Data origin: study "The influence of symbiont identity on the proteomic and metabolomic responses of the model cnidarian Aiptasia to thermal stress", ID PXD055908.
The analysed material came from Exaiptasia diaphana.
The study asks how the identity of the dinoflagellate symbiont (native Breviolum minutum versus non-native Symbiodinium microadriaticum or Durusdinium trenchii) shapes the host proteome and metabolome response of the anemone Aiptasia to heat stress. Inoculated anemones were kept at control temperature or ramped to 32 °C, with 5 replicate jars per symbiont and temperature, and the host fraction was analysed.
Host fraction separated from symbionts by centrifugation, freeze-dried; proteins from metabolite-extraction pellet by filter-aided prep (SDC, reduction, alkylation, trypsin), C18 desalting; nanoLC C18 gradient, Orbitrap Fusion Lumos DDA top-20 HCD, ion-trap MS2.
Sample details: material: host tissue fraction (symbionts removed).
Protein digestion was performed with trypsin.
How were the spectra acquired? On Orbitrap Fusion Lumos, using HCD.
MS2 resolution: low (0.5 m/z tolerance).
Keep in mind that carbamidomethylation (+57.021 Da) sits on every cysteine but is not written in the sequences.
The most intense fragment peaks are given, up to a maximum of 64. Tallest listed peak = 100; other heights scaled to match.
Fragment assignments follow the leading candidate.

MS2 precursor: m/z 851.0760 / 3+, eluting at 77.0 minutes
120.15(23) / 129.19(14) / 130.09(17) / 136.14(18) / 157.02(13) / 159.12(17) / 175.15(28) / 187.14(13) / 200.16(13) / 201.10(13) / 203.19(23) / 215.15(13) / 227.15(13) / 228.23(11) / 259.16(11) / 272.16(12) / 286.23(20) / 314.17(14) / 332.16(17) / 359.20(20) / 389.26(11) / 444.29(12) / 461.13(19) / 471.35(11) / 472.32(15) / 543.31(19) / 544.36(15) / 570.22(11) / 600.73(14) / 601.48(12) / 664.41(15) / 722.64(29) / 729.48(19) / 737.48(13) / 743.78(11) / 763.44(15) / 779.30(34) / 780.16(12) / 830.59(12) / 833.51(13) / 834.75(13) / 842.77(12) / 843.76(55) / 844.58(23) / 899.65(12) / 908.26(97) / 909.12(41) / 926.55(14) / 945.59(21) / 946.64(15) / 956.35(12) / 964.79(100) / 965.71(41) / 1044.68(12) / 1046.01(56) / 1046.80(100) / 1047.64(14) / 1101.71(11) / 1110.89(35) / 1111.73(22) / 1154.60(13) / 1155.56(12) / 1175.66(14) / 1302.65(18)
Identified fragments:
175.15: y1+
600.73: y10++
722.64: y12++
779.30: y13++
843.76: y14++
908.26: y15++
964.79: y16++
1046.01: y17++
1110.89: y18++
203.19: b2+
332.16: b3+
461.13: b4+
737.48: b6+
543.31: y5-H2O+
314.17: b3-H2O+
136.14: immonium Y
Matches:
- SDEEYLEEINELREQLSEAVR (prob. 99%)
Mods: none; Formula: C107H171N29O43; Share of listed intensity explained: 41%; Bonds covered: 10 of 20; Protein match: Uncharacterized protein (A0A913Y473); Protein positions: 185-205; Taxon: Exaiptasia diaphana; Residues whose order the peaks leave open: S1-D2, N10-E11, L12-V20